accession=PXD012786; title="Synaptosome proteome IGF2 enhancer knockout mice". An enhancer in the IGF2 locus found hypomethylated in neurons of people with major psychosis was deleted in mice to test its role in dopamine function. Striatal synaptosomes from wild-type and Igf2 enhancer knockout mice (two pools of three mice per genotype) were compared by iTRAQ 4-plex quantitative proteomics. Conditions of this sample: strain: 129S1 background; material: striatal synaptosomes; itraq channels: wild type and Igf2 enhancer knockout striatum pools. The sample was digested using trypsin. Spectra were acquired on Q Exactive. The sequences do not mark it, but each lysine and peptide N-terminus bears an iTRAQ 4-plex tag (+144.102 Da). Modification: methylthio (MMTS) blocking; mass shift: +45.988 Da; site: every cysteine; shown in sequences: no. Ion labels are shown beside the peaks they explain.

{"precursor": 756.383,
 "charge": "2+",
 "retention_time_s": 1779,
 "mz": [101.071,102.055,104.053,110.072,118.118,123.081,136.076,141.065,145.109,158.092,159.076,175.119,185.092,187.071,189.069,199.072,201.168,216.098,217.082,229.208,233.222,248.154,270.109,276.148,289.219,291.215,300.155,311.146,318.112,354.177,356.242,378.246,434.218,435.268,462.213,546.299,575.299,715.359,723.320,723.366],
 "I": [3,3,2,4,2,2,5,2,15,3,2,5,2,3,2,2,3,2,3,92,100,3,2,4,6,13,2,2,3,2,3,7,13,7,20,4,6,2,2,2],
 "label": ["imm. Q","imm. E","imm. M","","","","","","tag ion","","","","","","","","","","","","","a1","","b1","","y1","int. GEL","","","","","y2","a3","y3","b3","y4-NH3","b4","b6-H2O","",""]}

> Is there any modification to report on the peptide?
The answer is no.

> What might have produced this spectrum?
MGELASESQGSK (0.99)

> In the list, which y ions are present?
y1, y2 and y3.

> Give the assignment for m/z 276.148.
m/z 276.148 is labelled b1, which refers to the first residue (M), charge 1+.

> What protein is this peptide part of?
BAR/IMD domain-containing adapter protein 2 (Baiap2, Q8BKX1), residues 59 to 70.